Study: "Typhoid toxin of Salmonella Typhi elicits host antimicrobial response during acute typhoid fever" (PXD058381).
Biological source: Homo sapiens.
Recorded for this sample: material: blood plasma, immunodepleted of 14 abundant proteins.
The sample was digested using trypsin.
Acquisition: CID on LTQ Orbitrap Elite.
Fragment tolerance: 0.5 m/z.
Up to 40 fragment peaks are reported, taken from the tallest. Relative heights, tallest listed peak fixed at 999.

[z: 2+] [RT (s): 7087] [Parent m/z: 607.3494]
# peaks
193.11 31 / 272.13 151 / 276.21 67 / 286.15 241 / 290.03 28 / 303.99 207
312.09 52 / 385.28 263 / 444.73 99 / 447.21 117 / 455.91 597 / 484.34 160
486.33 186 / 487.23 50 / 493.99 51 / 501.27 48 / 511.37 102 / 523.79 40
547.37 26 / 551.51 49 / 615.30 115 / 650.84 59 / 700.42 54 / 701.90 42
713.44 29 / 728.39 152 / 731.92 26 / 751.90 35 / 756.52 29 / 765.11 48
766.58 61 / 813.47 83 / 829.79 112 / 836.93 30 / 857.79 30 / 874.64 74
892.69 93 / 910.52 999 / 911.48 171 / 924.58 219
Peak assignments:
- 272.13: y2 +PR
- 385.28: y3 +L
- 486.33: y4 +T
- 813.47: y7 +TLL
- 910.52: y8 +P
- 455.91: y8++
- 303.99: b2 +[+27.9949]-FQ
- 615.30: b5 +PTL
- 728.39: b6 +L
- 286.15: b2-H2O
- 484.34: b4-H2O
- 924.58: b8-H2O
- 276.21: a2
- 700.42: a6
- 487.23: y4 13C
- 911.48: y8 13C
Candidates: {"[+27.9949]-FQPTLLTLPR": 0.85}
PTMs: formylation on the N-terminus
Elemental formula: C57H92N14O15
Precursor mass error: -2.0 ppm
Intensity explained: 74%
Bond coverage: 6 of 9
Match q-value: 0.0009
Protein: Plasma protease C1 inhibitor (SERPING1, P05155)
Protein positions: 391-400
Species: Homo sapiens
Neutral mass: 1212.684 Da
Stretches of unproven order: F1-Q2, T4-L5, P9-R10